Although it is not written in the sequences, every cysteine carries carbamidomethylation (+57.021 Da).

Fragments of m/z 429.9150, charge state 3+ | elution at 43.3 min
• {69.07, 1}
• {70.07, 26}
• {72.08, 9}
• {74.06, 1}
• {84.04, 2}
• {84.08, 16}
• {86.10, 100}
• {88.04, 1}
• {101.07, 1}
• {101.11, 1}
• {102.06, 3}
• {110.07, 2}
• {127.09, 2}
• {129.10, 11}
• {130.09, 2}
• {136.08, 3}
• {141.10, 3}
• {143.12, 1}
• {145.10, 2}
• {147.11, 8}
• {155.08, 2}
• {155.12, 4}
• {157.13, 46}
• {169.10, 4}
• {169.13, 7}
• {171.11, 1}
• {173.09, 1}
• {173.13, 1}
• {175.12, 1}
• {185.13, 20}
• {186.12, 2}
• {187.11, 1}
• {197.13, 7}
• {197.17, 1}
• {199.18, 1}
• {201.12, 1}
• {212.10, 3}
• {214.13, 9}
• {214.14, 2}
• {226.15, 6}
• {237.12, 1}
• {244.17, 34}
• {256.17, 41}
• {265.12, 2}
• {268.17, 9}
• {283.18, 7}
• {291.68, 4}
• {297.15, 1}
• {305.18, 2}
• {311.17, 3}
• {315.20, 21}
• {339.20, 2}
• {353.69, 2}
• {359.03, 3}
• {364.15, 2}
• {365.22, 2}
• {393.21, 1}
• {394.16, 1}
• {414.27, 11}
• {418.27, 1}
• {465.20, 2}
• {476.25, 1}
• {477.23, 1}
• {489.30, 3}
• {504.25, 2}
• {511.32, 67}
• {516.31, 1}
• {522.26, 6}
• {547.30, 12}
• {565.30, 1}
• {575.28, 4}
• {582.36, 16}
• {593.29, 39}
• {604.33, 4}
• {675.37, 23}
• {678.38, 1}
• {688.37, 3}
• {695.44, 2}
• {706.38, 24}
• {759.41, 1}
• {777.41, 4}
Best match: KTYEALAPVAPK (99%)
PTMs: none | Formula: C60H98N14O17 | Monoisotopic mass: 1286.7234 Da | Mass error: -0.2 ppm | Share of listed intensity explained: 76% | Bonds covered: 9 of 11 | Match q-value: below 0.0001 | Taxon: Cryptococcus neoformans | Observed mass: 1286.723 Da | Residues whose order the peaks leave open: K1-Y3
Peak assignments:
- 86.10: immonium L/I
- 511.32: y5
- 256.17: y5^2
- 593.29: b5
- 244.17: y2
- 70.07: immonium P
- 706.38: b6
- 315.20: y3
- 84.08: immonium K-NH3
- 582.36: y6
- 129.10: y1-H2O
- 414.27: y4
- 268.17: int. APV
- 72.08: immonium V
- 147.11: y1
- 169.13: int. PV-CO
- 197.13: int. PV
- 226.15: y2-H2O
- 522.26: b4
- 575.28: b5-H2O
- 777.41: b7
- 291.68: y6^2
- 169.10: int. AP
- 688.37: b6-H2O
- 136.08: immonium Y
- 141.10: int. AP-CO
- 102.06: immonium E
- 465.20: int. TYEA
- 364.15: int. YEA
- 130.09: y1-NH3
- 504.25: b4-H2O
- 339.20: int. APVA
- 365.22: a3
- 695.44: y7
- 265.12: int. TY
- 84.04: immonium E-H2O
- 353.69: b6^2
- 678.38: a6
- 394.16: int. TYE
- 297.15: b5^2
- 477.23: int. YEAL
- 101.11: a1
- 74.06: y1^2
- 393.21: b3
- 759.41: b7-H2O
- 143.12: int. VA-CO
- 565.30: a5
- 237.12: int. TY-CO
- 171.11: int. VA
Probably co-isolated: AIADALSAK, charge 2, m/z 430.25; its peaks: b2 185.13, y3 305.18, y4 418.27, y5 489.30, y6 604.33, y7 675.37

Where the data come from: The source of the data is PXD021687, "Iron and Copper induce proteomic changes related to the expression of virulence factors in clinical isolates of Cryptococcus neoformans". Taxon: Cryptococcus neoformans VNI. Sample details: strain: clinical isolate 2807 (VNI); material: cytoplasmic protein extract of yeast cells; medium: minimal medium. The protease used was trypsin. The instrument in this experiment was Q Exactive HF.